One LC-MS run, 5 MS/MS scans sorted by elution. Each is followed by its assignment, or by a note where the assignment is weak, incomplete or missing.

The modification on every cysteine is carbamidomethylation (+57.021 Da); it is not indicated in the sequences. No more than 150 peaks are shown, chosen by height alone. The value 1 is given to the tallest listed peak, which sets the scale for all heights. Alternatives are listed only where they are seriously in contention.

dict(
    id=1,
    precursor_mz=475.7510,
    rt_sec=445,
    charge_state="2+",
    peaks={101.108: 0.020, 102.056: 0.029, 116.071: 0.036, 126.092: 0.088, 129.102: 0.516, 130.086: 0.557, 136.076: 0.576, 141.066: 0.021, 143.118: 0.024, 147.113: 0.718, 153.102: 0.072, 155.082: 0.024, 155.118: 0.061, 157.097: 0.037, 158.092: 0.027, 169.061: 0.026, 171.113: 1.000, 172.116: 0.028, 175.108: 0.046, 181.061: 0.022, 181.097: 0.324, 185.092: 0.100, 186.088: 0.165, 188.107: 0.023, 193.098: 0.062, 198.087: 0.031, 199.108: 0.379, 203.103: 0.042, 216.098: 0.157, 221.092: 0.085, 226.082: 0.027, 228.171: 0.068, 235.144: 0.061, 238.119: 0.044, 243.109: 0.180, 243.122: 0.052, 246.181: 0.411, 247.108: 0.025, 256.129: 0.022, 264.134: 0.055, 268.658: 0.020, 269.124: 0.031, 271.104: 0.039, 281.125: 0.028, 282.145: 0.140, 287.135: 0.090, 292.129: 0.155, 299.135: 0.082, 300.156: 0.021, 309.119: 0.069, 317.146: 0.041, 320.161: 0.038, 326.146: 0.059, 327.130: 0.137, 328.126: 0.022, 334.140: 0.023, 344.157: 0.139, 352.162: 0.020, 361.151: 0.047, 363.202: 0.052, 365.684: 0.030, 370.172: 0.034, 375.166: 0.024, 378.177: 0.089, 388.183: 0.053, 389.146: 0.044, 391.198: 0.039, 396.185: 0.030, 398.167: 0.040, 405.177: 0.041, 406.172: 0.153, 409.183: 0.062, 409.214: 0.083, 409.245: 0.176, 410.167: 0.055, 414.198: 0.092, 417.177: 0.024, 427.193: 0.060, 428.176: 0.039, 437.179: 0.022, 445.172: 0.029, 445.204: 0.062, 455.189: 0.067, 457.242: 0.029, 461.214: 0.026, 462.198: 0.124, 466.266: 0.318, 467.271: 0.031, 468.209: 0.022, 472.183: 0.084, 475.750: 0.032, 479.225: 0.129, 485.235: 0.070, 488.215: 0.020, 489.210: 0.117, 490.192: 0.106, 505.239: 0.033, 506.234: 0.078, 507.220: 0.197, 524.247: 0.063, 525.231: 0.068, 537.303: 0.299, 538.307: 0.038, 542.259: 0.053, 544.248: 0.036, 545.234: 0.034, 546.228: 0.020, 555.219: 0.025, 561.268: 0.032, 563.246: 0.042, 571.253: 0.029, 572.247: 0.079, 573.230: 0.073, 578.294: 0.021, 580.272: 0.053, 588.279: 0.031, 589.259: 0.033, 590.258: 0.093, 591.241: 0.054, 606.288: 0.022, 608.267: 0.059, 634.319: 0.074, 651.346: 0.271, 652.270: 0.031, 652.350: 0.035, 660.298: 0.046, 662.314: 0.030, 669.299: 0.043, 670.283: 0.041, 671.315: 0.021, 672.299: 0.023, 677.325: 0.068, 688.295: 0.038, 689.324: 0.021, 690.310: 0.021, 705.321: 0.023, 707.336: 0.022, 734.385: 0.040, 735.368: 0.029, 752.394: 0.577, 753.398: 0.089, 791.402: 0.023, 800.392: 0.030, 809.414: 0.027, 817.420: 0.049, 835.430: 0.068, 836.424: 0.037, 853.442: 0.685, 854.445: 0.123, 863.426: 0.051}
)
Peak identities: 147.113: y1 | 246.181: y2 | 409.245: y3 | 466.266: y4 | 537.303: y5 | 651.346: y6 | 752.394: y7 | 853.442: y8 | 199.108: b2 | 300.156: b3 | 414.198: b4 | 485.235: b5 | 542.259: b6 | 705.321: b7 | 129.102: y1-H2O | 130.086: y1-NH3 | 228.171: y2-H2O | 634.319: y6-NH3 | 734.385: y7-H2O | 735.368: y7-NH3 | 835.430: y8-H2O | 181.097: b2-H2O | 282.145: b3-H2O | 396.185: b4-H2O | 468.209: b5-NH3 | 524.247: b6-H2O | 525.231: b6-NH3 | 688.295: b7-NH3 | 171.113: a2 | 457.242: a5 | 677.325: a7 | 475.750: prec(2+) | 158.092: internal-NA-CO | 175.108: internal-TT-CO | 185.092: internal-TT-H2O | 186.088: internal-NA | 193.098: internal-GY-CO | 198.087: internal-TN-H2O | 203.103: internal-TT | 216.098: internal-TN | 221.092: internal-GY | 243.109: internal-NAG | 269.124: internal-TNA-H2O | 287.135: internal-TNA | 292.129: internal-AGY | 299.135: internal-TTN-H2O | 317.146: internal-TTN | 320.161: internal-GYV | 344.157: internal-TNAG | 388.183: internal-TTNA | 391.198: internal-AGYV | 406.172: internal-NAGY | 101.108: immonium K | 136.076: immonium Y | 172.116: a2+i | 467.271: y4+i | 538.307: y5+i | 652.350: y6+i | 753.398: y7+i | 854.445: y8+i
Top hit: PTTNAGYVK 0.99
Calculated mass: 949.4869 Da
Taxon: Mus musculus

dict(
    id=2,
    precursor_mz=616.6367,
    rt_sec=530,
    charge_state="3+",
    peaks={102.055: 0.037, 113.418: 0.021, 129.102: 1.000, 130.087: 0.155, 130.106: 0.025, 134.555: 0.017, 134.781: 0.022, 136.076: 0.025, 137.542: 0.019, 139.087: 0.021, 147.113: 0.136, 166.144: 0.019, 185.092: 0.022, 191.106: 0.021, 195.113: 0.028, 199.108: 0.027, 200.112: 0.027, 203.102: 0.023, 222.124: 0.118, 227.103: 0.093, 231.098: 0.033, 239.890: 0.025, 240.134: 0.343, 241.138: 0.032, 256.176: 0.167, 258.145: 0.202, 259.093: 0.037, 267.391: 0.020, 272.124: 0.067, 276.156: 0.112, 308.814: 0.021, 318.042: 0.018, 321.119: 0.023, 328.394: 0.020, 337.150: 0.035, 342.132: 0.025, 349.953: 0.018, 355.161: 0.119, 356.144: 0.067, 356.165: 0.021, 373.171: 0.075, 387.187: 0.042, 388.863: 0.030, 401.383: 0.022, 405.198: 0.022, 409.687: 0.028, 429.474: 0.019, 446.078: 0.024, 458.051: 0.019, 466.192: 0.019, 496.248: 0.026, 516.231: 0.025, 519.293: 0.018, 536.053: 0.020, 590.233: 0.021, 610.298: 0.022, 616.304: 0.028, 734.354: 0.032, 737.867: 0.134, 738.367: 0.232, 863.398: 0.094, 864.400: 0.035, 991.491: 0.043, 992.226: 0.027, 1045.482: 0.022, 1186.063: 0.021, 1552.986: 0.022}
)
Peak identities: 147.113: y1 | 737.867: y14(2+) | 258.145: b2 | 373.171: b3 | 129.102: y1-H2O | 130.087: y1-NH3 | 276.156: y5-NH3(2+) | 240.134: b2-H2O | 355.161: b3-H2O | 356.144: b3-NH3 | 610.298: prec-H2O(3+) | 616.304: prec(3+) | 102.055: immonium E | 130.106: y1-H2O+i | 241.138: b2-H2O+i | 356.165: b3-H2O+i | 738.367: y14(2+)+i
Top hit: KEDSSSGLM[+15.9949]NTLLNGHK with an M+1 precursor 0.40; or FLNSQTKLHDDLCEK 0.05
More than one sequence is compatible with the scan.

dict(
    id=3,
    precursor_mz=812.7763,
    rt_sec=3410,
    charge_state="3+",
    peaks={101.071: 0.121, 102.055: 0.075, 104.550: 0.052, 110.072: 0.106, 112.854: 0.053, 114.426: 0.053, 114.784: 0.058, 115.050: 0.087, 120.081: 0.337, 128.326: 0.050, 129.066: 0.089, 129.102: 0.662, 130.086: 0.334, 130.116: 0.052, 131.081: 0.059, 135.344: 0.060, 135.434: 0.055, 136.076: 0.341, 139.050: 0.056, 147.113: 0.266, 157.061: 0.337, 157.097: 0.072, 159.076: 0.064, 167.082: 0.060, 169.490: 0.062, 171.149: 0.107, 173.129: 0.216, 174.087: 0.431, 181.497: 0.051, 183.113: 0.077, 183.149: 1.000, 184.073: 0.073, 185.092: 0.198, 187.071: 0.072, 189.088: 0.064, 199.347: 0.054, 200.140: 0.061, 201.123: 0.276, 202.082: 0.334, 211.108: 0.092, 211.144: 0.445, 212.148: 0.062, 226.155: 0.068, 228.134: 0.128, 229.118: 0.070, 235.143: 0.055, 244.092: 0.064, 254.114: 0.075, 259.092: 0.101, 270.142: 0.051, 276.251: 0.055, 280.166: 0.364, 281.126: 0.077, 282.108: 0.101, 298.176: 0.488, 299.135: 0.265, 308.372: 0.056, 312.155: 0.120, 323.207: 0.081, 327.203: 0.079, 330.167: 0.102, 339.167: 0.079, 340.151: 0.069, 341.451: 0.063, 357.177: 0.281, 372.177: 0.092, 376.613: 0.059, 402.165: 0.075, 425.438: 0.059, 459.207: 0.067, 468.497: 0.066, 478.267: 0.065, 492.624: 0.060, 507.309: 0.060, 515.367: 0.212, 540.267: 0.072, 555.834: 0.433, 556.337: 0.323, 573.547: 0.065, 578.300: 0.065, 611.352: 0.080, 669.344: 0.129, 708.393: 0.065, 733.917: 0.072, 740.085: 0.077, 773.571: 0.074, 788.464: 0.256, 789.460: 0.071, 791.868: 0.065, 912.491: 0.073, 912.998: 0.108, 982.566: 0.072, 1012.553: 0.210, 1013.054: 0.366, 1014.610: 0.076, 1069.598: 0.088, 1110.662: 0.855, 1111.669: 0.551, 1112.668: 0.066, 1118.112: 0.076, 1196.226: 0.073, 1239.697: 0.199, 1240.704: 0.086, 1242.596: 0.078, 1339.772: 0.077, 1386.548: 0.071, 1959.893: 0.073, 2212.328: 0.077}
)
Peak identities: 147.113: y1 | 515.367: y4 | 788.464: y7 | 507.309: y9(2+) | 1110.662: y10 | 555.834: y10(2+) | 1239.697: y11 | 733.917: y13(2+) | 912.491: y16(2+) | 1012.553: y18(2+) | 202.082: b2 | 299.135: b3 | 129.102: y1-H2O | 130.086: y1-NH3 | 200.140: y3-NH3(2+) | 611.352: y11-H2O(2+) | 184.073: b2-H2O | 281.126: b3-H2O | 282.108: b3-NH3 | 174.087: a2 | 280.166: internal-SPL-H2O | 298.176: internal-SPL | 312.155: internal-SIE-H2O | 323.207: internal-PPK | 327.203: internal-VQV | 330.167: internal-SIE | 339.167: internal-EVQ-H2O | 357.177: internal-EVQ | 372.177: internal-IEE | 459.207: internal-SIEE | 669.344: internal-PLSIEE | 101.071: immonium Q | 102.055: immonium E | 556.337: y10(2+)+i | 789.460: y7+i | 912.998: y16(2+)+i | 1013.054: y18(2+)+i | 1111.669: y10+i | 1112.668: y10+2i | 1240.704: y11+i
Top hit: NSPLSIEEVQVEPPKSGEVRIK with an M+1 precursor 0.98
Calculated mass: 2434.3068 Da
Taxon: Mus musculus

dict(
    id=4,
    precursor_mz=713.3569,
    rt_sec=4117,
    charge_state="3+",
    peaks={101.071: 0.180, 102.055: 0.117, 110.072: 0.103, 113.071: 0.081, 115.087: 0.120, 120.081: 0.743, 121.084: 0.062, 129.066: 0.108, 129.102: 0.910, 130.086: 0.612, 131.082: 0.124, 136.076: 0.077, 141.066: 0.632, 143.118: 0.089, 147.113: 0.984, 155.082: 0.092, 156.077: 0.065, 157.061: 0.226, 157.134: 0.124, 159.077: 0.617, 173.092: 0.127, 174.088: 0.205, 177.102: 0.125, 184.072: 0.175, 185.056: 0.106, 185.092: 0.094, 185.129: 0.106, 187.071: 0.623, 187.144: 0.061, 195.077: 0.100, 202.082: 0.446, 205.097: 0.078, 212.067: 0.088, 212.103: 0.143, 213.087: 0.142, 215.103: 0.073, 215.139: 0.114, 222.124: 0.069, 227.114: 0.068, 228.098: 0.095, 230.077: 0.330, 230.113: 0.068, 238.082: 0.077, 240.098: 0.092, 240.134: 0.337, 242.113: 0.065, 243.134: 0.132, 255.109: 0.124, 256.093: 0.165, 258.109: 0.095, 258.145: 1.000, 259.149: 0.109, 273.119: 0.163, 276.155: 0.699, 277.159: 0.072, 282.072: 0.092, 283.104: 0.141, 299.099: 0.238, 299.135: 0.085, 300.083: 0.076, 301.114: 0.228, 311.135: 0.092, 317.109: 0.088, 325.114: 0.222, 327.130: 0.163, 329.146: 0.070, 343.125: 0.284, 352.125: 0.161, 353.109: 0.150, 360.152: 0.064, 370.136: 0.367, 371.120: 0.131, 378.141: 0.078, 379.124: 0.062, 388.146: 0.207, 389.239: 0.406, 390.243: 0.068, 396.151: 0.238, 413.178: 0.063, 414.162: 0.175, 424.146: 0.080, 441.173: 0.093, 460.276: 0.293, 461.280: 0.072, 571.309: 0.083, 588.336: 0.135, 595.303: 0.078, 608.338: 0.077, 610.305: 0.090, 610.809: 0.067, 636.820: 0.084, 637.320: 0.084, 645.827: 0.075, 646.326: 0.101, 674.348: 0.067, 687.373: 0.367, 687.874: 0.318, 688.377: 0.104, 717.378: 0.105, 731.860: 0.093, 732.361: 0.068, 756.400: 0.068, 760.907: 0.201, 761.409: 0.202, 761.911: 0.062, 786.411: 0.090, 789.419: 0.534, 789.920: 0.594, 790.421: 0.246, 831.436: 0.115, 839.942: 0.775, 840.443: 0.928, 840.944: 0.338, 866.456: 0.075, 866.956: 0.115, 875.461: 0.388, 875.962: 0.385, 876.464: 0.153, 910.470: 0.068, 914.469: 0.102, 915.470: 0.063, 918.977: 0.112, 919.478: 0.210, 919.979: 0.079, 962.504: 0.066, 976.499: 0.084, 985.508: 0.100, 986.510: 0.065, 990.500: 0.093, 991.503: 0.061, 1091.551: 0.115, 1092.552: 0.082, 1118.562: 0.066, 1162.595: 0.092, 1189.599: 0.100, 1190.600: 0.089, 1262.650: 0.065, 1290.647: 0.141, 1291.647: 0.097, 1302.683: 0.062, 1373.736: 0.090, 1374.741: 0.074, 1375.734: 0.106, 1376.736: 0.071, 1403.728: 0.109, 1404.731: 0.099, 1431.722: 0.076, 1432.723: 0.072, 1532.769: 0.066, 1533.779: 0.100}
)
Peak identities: 147.113: y1 | 276.155: y2 | 389.239: y3 | 460.276: y4 | 588.336: y5 | 717.378: y6 | 608.338: y11(2+) | 1373.736: y13 | 687.373: y13(2+) | 760.907: y14(2+) | 789.419: y15(2+) | 839.942: y16(2+) | 875.461: y17(2+) | 918.977: y18(2+) | 187.071: b2 | 301.114: b3 | 388.146: b4 | 129.102: y1-H2O | 130.086: y1-NH3 | 258.145: y2-H2O | 571.309: y5-NH3 | 831.436: y16-NH3(2+) | 866.456: y17-H2O(2+) | 910.470: y18-NH3(2+) | 283.104: b3-H2O | 370.136: b4-H2O | 371.120: b4-NH3 | 441.173: b5-H2O | 159.077: a2 | 273.119: a3 | 360.152: a4 | 155.082: internal-AT-H2O | 157.134: internal-AL-CO | 173.092: internal-AT | 174.088: internal-NS-CO | 177.102: internal-GF-CO | 184.072: internal-NS-H2O | 185.129: internal-AL | 202.082: internal-NS | 205.097: internal-GF | 212.103: internal-ATG-H2O | 215.139: internal-LE-CO | 230.077: internal-DN | 230.113: internal-ATG | 240.098: internal-EQ-H2O | 243.134: internal-LE | 258.109: internal-EQ | 299.099: internal-DNS-H2O | 311.135: internal-EQA-H2O | 317.109: internal-DNS | 329.146: internal-EQA | 101.071: immonium Q | 102.055: immonium E | 120.081: immonium F | 121.084: immonium F+i | 259.149: y2-H2O+i | 277.159: y2+i | 390.243: y3+i | 461.280: y4+i | 687.874: y13(2+)+i | 688.377: y13(2+)+2i | 761.409: y14(2+)+i | 761.911: y14(2+)+2i | 789.920: y15(2+)+i | 790.421: y15(2+)+2i | 840.443: y16(2+)+i | 840.944: y16(2+)+2i | 866.956: y17-H2O(2+)+i | 875.962: y17(2+)+i | 876.464: y17(2+)+2i | 919.478: y18(2+)+i | 919.979: y18(2+)+2i | 1374.741: y13+i | 1375.734: y13+2i | 1376.736: y13+3i
Top hit: ADNSATGFGTGTRALEQALEK with an M+1 precursor 0.99
Calculated mass: 2136.0447 Da
Taxon: Mus musculus

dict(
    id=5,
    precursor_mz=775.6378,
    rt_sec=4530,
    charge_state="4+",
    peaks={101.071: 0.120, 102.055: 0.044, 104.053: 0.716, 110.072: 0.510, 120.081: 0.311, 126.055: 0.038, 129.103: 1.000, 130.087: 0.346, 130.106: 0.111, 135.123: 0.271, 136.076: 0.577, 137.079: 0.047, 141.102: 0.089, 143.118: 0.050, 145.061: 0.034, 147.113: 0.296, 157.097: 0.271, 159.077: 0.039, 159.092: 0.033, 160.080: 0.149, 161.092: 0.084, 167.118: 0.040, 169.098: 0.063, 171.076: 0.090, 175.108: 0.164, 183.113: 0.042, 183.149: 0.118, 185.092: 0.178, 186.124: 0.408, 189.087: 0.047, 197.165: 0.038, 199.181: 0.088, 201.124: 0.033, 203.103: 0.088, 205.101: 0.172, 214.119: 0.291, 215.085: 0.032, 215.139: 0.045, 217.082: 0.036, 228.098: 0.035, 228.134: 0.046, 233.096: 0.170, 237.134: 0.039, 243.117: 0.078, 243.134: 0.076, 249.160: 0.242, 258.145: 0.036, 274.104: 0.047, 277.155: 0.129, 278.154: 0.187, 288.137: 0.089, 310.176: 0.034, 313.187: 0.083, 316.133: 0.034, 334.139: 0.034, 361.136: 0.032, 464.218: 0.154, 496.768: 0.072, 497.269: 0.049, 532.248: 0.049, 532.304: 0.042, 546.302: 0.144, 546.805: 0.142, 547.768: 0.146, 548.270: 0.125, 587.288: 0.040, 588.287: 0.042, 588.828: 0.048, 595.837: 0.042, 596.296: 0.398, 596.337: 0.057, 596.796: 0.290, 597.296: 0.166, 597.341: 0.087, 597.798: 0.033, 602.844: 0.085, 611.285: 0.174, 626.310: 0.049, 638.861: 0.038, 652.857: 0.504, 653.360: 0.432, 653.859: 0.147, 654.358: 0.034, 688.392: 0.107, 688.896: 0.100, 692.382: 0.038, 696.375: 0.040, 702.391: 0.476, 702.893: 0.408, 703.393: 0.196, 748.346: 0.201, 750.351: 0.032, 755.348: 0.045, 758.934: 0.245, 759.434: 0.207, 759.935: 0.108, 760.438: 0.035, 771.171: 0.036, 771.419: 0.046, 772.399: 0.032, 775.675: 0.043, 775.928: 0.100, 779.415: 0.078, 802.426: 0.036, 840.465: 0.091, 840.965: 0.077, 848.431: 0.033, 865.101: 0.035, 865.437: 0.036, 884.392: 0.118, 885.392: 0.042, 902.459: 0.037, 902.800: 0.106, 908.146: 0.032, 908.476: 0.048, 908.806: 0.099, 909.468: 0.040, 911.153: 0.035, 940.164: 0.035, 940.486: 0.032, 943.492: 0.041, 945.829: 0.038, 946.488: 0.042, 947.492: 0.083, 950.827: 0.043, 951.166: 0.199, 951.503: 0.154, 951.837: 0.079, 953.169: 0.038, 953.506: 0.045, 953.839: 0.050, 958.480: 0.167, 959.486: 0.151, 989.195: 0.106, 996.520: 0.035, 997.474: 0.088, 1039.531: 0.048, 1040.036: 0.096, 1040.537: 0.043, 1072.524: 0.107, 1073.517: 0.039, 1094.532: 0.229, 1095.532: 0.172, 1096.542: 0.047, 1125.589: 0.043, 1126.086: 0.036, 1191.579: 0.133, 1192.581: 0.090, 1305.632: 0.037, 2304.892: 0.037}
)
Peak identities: 147.113: y1 | 278.154: y2 | 464.218: y4 | 611.285: y5 | 748.346: y6 | 958.480: y8 | 1072.524: y9 | 946.488: y16(2+) | 1039.531: y18(2+) | 157.097: b2 | 288.137: b3 | 130.087: y1-NH3 | 129.103: a2 | 258.145: internal-GLS | 274.104: internal-GDT | 334.139: internal-FGE | 361.136: internal-TSGD | 101.071: immonium Q | 102.055: immonium E | 104.053: immonium M | 110.072: immonium H | 120.081: immonium F | 130.106: a2+i | 959.486: y8+i | 1040.036: y18(2+)+i | 1040.537: y18(2+)+2i
Top hit: GVMTTSGDTGLSVIRAHDVQNPLHFGEMK with an M+2 precursor 0.90
Calculated mass: 3096.5121 Da
Taxon: Mus musculus

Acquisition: Sample source (organism): Mus musculus. Digestion: trypsin. MS2 fragmentation method: HCD.